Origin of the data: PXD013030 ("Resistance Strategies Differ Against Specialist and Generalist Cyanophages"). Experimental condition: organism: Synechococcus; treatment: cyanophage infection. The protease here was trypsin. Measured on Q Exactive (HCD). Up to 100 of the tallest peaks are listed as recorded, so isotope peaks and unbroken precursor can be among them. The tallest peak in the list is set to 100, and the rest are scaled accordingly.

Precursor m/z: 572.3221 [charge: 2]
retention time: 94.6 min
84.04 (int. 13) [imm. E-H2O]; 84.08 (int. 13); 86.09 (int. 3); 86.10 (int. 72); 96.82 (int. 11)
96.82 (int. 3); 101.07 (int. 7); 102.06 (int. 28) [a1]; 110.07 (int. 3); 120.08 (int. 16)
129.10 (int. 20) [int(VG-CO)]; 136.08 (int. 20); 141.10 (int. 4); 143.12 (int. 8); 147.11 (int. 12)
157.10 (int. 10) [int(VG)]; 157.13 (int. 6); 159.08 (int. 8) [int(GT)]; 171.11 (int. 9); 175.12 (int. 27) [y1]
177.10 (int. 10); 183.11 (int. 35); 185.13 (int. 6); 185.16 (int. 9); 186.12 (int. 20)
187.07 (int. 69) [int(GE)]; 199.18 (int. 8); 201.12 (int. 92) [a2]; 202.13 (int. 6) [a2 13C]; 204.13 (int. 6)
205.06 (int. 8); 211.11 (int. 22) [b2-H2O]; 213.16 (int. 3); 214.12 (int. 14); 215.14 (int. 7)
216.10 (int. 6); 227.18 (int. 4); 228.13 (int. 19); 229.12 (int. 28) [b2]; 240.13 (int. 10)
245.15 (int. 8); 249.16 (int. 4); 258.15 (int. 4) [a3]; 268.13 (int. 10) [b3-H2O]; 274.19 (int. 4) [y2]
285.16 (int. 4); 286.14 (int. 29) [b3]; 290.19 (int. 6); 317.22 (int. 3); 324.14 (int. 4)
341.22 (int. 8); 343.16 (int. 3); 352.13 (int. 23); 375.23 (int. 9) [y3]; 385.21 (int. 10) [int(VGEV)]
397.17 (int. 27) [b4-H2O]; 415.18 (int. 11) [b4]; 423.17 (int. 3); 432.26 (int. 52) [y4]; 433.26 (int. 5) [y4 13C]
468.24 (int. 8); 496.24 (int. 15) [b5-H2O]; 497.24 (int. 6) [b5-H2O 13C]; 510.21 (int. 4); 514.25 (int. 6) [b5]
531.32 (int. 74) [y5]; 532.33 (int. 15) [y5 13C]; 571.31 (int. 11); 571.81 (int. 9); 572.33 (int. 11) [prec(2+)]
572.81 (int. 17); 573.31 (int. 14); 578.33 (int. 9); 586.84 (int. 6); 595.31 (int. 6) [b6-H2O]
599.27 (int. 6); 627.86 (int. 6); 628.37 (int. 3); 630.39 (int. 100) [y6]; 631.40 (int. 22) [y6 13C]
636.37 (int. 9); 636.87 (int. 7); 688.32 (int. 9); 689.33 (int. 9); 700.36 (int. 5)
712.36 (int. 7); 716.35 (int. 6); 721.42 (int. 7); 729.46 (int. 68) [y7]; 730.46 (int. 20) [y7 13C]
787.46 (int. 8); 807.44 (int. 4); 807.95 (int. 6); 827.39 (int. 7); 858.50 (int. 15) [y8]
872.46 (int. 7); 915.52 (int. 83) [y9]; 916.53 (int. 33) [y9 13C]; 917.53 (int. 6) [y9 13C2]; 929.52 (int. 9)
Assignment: EVGEVVVGTVR
Reliability: high, 99%
Alternative assignments: none found
Calculated mass: 1142.6295 Da
Backbone bonds with an ion: 9 of 10
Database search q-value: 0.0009
Stretches of unproven order: E1-V2